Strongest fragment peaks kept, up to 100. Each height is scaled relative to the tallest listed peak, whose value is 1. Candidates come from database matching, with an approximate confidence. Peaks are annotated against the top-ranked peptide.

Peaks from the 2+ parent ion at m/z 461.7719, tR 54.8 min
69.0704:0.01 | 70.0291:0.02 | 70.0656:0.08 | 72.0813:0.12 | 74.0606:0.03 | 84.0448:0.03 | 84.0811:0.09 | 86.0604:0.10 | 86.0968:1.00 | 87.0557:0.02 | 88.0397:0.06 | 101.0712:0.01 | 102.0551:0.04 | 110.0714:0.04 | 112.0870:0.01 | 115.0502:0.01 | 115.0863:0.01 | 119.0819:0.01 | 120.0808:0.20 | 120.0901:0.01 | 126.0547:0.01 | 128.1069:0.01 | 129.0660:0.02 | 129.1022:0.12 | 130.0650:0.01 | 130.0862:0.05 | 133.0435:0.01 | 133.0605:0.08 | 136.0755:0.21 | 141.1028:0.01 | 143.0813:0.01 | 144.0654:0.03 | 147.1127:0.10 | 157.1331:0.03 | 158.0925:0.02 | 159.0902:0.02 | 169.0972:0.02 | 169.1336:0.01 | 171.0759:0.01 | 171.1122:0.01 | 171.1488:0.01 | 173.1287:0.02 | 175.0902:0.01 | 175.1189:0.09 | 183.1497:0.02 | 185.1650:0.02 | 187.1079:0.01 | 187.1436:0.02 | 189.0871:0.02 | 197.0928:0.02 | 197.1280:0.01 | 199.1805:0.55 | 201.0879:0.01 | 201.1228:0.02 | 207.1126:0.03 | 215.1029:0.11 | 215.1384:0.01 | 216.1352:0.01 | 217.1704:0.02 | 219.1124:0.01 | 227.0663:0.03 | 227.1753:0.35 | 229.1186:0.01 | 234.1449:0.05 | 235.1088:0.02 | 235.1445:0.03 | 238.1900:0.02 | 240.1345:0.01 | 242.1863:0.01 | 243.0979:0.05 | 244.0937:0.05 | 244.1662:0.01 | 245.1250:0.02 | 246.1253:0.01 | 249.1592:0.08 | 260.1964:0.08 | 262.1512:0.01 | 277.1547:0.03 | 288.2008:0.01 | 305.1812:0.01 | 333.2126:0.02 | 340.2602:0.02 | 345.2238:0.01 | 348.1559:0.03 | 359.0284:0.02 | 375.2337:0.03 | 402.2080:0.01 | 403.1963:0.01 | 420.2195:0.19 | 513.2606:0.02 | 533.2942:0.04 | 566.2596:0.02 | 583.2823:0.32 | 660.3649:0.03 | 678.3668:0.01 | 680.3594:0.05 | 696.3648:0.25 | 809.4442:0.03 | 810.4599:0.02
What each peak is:
70.0656  P immonium
84.0448  Q-NH3 immonium
84.0811  K-NH3 immonium
86.0968  L/I immonium
87.0557  N immonium
101.0712  Q immonium
129.1022  y1-H2O
130.0862  y1-NH3
147.1127  y1
199.1805  a2
227.1753  b2
340.2602  b3
566.2596  y5-NH3
583.2823  y5
696.3648  y6
809.4442  y7
Sequences that fit: {"ILLNPQD[-18.0106]K": 0.85}
Modifications: dehydration on D7 | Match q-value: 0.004 | Species: Homo sapiens | Precursor neutral mass: 921.529 Da

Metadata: Biological source: Homo sapiens. Recorded for this sample: material: wound fluid; clinical group: fingertip amputation wound; treatment: silicone finger cap. Protease used: trypsin. Spectra from Q Exactive HF.